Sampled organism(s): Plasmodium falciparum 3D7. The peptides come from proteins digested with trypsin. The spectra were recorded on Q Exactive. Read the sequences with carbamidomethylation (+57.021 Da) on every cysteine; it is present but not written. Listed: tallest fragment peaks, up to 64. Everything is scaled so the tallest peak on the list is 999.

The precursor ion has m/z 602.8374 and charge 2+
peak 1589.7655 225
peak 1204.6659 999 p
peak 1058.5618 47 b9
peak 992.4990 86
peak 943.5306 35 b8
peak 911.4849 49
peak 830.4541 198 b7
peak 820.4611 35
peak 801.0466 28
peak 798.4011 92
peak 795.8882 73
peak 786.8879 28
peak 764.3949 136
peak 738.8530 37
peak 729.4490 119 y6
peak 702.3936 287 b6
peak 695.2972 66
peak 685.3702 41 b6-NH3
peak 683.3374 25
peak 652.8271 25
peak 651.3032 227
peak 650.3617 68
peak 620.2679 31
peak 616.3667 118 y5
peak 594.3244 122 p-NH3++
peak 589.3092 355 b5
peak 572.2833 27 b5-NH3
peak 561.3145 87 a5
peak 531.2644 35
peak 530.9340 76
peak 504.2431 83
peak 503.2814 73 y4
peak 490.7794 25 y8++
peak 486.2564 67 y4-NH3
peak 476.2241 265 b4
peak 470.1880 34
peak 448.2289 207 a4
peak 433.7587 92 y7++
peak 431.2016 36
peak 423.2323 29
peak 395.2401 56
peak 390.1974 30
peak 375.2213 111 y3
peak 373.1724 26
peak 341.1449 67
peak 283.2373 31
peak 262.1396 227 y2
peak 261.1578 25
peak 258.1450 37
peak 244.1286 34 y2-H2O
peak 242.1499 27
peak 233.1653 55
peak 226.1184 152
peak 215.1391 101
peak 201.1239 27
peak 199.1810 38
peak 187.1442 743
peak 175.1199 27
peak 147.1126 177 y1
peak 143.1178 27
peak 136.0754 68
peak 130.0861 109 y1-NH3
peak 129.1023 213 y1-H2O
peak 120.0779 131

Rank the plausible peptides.
(-17.03)-QLNHLIQIDK
Confidence: 99%
Likely co-fragmented peptide: TIPQDEKDILFNNEK, charge 3, m/z 601.98; its peaks: b2 215.1391, y3 390.1974, y4 504.2431, y6 764.3949, y8 992.4990